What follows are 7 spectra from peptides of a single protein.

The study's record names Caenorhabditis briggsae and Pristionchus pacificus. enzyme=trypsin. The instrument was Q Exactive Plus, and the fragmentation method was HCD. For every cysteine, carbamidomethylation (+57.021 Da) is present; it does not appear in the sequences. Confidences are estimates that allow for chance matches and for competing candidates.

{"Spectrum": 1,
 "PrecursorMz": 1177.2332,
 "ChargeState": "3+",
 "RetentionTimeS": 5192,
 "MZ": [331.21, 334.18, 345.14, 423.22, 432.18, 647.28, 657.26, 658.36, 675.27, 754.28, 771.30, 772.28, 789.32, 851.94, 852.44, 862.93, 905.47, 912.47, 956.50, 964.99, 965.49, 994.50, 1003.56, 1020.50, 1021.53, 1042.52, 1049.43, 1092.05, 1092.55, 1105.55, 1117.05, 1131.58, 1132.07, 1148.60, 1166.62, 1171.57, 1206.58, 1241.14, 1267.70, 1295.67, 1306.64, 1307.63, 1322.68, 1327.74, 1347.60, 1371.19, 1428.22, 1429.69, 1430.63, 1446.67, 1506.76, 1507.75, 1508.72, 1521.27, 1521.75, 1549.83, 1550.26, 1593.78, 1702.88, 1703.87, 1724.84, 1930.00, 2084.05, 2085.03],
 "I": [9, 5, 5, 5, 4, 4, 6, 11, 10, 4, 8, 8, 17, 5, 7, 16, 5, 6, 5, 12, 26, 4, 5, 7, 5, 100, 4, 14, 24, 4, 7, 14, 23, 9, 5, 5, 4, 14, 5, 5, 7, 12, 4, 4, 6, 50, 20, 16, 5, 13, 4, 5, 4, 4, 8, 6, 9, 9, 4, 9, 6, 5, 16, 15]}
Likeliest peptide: TDQSGWNPYGQLVPYVGDEKEYSQTLTGLQR (99%)
Fragment annotation:
| m/z | ion |
|---|---|
| 345.14 | b3 |
| 432.18 | b4 |
| 647.28 | a6 |
| 657.26 | b6-H2O |
| 658.36 | int. PYGQLV |
| 675.27 | b6 |
| 771.30 | b7-H2O |
| 772.28 | b7-NH3 |
| 789.32 | b7 |
| 862.93 | y15++ |
| 912.47 | y16++ |
| 1003.56 | y9 |
| 1042.52 | y18++ |
| 1049.43 | b9 |
| 1092.05 | y19++ |
| 1092.55 | y19++ iso1 |
| 1148.60 | y20++ |
| 1166.62 | y10 |
| 1171.57 | precursor-NH3+++ |
| 1241.14 | y22++ |
| 1295.67 | y11 |
| 1322.68 | y23++ |
| 1347.60 | b12 |
| 1371.19 | y24++ |
| 1428.22 | y25++ |
| 1446.67 | b13 |
| 1521.27 | y26++ |
| 1724.84 | y15 |
| 2084.05 | y18 |

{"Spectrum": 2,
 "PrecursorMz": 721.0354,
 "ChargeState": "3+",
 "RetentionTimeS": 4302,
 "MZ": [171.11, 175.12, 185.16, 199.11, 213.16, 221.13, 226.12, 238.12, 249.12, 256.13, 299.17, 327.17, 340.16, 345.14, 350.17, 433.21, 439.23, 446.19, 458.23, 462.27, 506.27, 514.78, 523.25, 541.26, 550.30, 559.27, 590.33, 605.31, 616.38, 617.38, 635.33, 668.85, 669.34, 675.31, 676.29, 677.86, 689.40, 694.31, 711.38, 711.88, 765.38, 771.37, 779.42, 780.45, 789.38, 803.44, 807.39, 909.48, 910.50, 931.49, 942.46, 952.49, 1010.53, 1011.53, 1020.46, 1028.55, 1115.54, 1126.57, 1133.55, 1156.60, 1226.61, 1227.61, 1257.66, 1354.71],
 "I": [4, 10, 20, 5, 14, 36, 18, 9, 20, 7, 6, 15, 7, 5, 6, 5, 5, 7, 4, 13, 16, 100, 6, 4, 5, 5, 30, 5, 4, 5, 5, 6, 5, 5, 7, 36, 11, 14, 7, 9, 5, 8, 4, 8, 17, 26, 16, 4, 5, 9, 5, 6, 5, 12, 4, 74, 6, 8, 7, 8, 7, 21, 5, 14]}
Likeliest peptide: TFTTGADIPTGAPQNVQSTVR (99%)
Fragment annotation:
| m/z | ion |
|---|---|
| 171.11 | int. PT-CO |
| 175.12 | y1 |
| 199.11 | int. PT |
| 221.13 | a2 |
| 226.12 | int. PQ |
| 238.12 | int. PTG-H2O |
| 249.12 | b2 |
| 256.13 | int. PTG |
| 327.17 | int. PTGA |
| 340.16 | int. PQN |
| 345.14 | int. TGAD |
| 350.17 | b3 |
| 433.21 | b4-H2O |
| 439.23 | int. PQNV |
| 462.27 | y4 |
| 506.27 | y9-NH3++ |
| 514.78 | y9++ |
| 550.30 | y10++ |
| 590.33 | y5 |
| 668.85 | y13-H2O++ |
| 669.34 | y13-NH3++ |
| 676.29 | b7-H2O |
| 677.86 | y13++ |
| 689.40 | y6 |
| 694.31 | b7 |
| 789.38 | b8-H2O |
| 803.44 | y7 |
| 807.39 | b8 |
| 931.49 | y8 |
| 1010.53 | y9-H2O |
| 1028.55 | y9 |
| 1115.54 | b12-H2O |
| 1133.55 | b12 |
| 1156.60 | y11 |
| 1257.66 | y12 |
| 1354.71 | y13 |

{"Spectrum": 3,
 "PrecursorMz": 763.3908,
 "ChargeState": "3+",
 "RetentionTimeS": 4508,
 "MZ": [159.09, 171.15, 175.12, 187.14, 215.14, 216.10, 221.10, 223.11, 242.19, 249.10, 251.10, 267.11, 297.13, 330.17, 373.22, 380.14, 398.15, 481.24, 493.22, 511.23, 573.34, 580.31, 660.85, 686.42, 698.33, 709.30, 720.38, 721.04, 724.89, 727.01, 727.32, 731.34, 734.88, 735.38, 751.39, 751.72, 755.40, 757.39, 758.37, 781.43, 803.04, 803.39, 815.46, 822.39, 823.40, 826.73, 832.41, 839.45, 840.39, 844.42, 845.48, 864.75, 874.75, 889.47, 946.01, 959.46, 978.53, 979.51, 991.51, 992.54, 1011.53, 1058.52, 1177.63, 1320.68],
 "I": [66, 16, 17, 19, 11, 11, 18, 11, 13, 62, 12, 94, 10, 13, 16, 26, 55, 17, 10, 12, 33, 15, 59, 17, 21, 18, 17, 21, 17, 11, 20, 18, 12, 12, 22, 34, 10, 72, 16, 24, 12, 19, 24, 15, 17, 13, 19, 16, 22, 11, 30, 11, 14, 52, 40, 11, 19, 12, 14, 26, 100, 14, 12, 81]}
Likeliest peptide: EHMLTDLKPGSTYEITVTPR (99%)
Fragment annotation:
| m/z | ion |
|---|---|
| 175.12 | y1 |
| 187.14 | int. LT-CO |
| 215.14 | int. LT |
| 242.19 | int. LK |
| 249.10 | b2-H2O |
| 267.11 | b2 |
| 330.17 | int. LTD |
| 373.22 | y3 |
| 380.14 | b3-H2O |
| 398.15 | b3 |
| 493.22 | b4-H2O |
| 511.23 | b4 |
| 573.34 | y5 |
| 660.85 | y12++ |
| 686.42 | y6 |
| 709.30 | b6-H2O |
| 720.38 | y19+++ |
| 724.89 | y13++ |
| 757.39 | precursor-H2O+++ |
| 781.43 | y14++ |
| 815.46 | y7 |
| 840.39 | b7 |
| 889.47 | y16++ |
| 946.01 | y17++ |
| 978.53 | y8 |
| 1011.53 | y18++ |
| 1320.68 | y12 |

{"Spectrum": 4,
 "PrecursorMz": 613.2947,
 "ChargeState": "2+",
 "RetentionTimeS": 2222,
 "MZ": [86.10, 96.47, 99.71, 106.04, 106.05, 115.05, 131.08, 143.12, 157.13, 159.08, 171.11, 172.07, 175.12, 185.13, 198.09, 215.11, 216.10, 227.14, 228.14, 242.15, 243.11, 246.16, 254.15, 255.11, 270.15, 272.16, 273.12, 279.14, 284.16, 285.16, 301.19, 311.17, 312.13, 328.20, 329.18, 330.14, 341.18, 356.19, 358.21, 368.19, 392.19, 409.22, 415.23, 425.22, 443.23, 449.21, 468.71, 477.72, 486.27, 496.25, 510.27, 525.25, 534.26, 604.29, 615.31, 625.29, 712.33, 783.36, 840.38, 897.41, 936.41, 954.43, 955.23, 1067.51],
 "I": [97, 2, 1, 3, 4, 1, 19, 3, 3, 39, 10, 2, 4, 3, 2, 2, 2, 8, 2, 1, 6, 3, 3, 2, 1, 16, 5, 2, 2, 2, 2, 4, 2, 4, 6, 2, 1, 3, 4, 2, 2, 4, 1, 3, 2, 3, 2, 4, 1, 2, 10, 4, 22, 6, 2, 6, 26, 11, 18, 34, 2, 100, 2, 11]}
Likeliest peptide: SALGGGASDTYAR (99%)
Fragment annotation:
| m/z | ion |
|---|---|
| 86.10 | imm L/I |
| 115.05 | int. GG |
| 131.08 | a2 |
| 143.12 | int. LG-CO |
| 157.13 | int. AL-CO |
| 159.08 | b2 |
| 171.11 | int. LG |
| 172.07 | int. GGG |
| 175.12 | y1 |
| 185.13 | int. AL |
| 198.09 | int. GAS-H2O |
| 216.10 | int. GAS |
| 228.14 | int. LGG |
| 242.15 | int. ALG |
| 243.11 | int. GGGA |
| 246.16 | y2 |
| 254.15 | b3-H2O |
| 272.16 | b3 |
| 273.12 | int. GGAS |
| 285.16 | int. LGGG |
| 301.19 | a4 |
| 311.17 | b4-H2O |
| 329.18 | b4 |
| 368.19 | b5-H2O |
| 392.19 | y7++ |
| 409.22 | y3 |
| 415.23 | a6 |
| 425.22 | b6-H2O |
| 443.23 | b6 |
| 449.21 | y9++ |
| 468.71 | y10-H2O++ |
| 477.72 | y10++ |
| 496.25 | b7-H2O |
| 510.27 | y4 |
| 525.25 | y11-H2O++ |
| 534.26 | y11++ |
| 604.29 | precursor-H2O++ |
| 625.29 | y5 |
| 712.33 | y6 |
| 783.36 | y7 |
| 840.38 | y8 |
| 897.41 | y9 |
| 936.41 | y10-H2O |
| 954.43 | y10 |
| 1067.51 | y11 |

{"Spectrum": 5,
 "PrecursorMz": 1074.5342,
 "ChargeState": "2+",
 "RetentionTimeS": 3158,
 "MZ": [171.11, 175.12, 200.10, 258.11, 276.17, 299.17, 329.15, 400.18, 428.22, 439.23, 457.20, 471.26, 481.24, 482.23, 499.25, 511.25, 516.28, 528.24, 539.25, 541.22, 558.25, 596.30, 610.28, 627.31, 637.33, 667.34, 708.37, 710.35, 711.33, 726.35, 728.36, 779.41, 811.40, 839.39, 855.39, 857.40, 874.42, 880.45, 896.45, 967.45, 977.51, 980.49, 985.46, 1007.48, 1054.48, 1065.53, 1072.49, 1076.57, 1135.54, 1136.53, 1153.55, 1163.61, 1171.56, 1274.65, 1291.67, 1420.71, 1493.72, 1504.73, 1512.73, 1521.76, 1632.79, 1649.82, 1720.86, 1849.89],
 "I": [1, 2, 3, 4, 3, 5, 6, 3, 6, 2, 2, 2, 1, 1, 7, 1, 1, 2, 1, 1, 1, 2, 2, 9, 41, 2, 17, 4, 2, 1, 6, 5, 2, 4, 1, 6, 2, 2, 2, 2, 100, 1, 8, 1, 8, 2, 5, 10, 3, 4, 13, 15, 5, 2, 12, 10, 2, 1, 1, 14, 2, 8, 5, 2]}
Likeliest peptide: VAQEAQTEQSVPTAAPTYTR (99%)
Fragment annotation:
| m/z | ion |
|---|---|
| 171.11 | b2 |
| 175.12 | y1 |
| 200.10 | int. AQ |
| 258.11 | int. QE |
| 276.17 | y2 |
| 299.17 | b3 |
| 329.15 | int. AQE |
| 428.22 | b4 |
| 439.23 | y3 |
| 471.26 | a5 |
| 481.24 | b5-H2O |
| 482.23 | b5-NH3 |
| 499.25 | b5 |
| 610.28 | b6-NH3 |
| 627.31 | b6 |
| 637.33 | y5 |
| 708.37 | y6 |
| 710.35 | b7-H2O |
| 711.33 | b7-NH3 |
| 728.36 | b7 |
| 779.41 | y7 |
| 839.39 | b8-H2O |
| 857.40 | b8 |
| 880.45 | y8 |
| 967.45 | b9-H2O |
| 977.51 | y9 |
| 985.46 | b9 |
| 1054.48 | b10-H2O |
| 1065.53 | precursor-H2O++ |
| 1072.49 | b10 |
| 1076.57 | y10 |
| 1153.55 | b11-H2O |
| 1163.61 | y11 |
| 1171.56 | b11 |
| 1274.65 | y12-NH3 |
| 1291.67 | y12 |
| 1420.71 | y13 |
| 1493.72 | b15-H2O |
| 1504.73 | y14-NH3 |
| 1521.76 | y14 |
| 1632.79 | y15-NH3 |
| 1649.82 | y15 |
| 1720.86 | y16 |
| 1849.89 | y17 |

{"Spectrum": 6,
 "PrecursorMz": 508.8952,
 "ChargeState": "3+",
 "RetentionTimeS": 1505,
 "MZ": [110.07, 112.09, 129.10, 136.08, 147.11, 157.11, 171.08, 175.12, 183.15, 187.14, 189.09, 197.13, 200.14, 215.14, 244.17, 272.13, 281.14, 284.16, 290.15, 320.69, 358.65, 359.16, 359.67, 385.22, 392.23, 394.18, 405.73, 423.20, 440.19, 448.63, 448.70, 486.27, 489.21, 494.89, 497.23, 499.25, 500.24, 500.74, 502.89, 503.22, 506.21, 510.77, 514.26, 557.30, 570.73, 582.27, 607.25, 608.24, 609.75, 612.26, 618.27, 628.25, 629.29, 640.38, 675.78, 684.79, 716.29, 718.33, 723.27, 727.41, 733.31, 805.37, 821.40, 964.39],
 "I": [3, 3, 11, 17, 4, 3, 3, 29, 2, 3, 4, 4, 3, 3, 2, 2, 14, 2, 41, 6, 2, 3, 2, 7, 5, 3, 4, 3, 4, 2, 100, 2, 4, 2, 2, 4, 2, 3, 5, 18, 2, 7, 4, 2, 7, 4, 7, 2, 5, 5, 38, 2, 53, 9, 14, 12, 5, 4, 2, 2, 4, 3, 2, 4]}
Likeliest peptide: RLDEDYGDRDDR (99%)
Fragment annotation:
| m/z | ion |
|---|---|
| 112.09 | imm R-NH3 |
| 136.08 | imm Y |
| 157.11 | y1-H2O |
| 175.12 | y1 |
| 281.14 | y4++ |
| 290.15 | y2 |
| 358.65 | y6-NH3++ |
| 385.22 | b3 |
| 440.19 | y7-NH3++ |
| 448.70 | y7++ |
| 486.27 | a4 |
| 497.23 | b4-NH3 |
| 502.89 | precursor-H2O+++ |
| 503.22 | precursor-NH3+++ |
| 506.21 | y8++ |
| 514.26 | b4 |
| 570.73 | y9++ |
| 609.75 | b10-NH3++ |
| 612.26 | b5-NH3 |
| 618.27 | b10++ |
| 628.25 | y10++ |
| 629.29 | b5 |
| 675.78 | b11++ |
| 684.79 | y11++ |
| 716.29 | y6-NH3 |
| 964.39 | b8 |

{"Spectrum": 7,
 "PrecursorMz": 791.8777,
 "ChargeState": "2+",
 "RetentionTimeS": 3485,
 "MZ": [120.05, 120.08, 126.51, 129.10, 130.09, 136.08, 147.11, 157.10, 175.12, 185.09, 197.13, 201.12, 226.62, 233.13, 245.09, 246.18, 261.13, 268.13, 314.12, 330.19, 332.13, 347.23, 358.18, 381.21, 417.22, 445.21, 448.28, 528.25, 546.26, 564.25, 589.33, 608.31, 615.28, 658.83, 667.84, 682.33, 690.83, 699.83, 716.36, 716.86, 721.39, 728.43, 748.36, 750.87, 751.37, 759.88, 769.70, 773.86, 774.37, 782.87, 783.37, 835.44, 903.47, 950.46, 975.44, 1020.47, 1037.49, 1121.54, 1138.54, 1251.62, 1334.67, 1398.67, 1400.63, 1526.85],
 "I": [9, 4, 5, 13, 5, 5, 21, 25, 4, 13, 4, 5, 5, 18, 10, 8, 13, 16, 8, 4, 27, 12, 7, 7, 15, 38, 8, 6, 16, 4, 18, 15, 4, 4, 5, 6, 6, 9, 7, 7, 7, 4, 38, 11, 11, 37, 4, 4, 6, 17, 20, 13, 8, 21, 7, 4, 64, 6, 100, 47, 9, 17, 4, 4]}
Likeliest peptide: SPM(+15.99)LTSDNLCTTVK (99%)
Fragment annotation:
| m/z | ion |
|---|---|
| 129.10 | y1-H2O |
| 130.09 | y1-NH3 |
| 147.11 | y1 |
| 157.10 | a2 |
| 185.09 | b2 |
| 201.12 | int. TV |
| 233.13 | int. M(+15.99)L-CO |
| 245.09 | int. PM(+15.99) |
| 246.18 | y2 |
| 261.13 | int. M(+15.99)L |
| 268.13 | b3-CH4SO |
| 314.12 | b3-H2O |
| 332.13 | b3 |
| 347.23 | y3 |
| 358.18 | int. PM(+15.99)L |
| 381.21 | b4-CH4SO |
| 417.22 | a4 |
| 445.21 | b4 |
| 448.28 | y4 |
| 528.25 | b5-H2O |
| 546.26 | b5 |
| 608.31 | y5 |
| 615.28 | b6-H2O |
| 667.84 | y12-CH4SO++ |
| 690.83 | y12-H2O++ |
| 699.83 | y12++ |
| 716.36 | y13-CH4SO++ |
| 716.86 | y13-CH4SO++ iso1 |
| 721.39 | y6 |
| 748.36 | y13++ |
| 759.88 | precursor-CH4SO++ |
| 782.87 | precursor-H2O++ |
| 783.37 | precursor-H2O++ iso1 |
| 835.44 | y7 |
| 950.46 | y8 |
| 975.44 | b9 |
| 1020.47 | y9-NH3 |
| 1037.49 | y9 |
| 1138.54 | y10 |
| 1251.62 | y11 |
| 1334.67 | y12-CH4SO |
| 1398.67 | y12 |

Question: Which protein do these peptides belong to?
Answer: Fibronectin type-III domain-containing protein (WBGene00107389, A0A8R1UDF7, Pristionchus pacificus).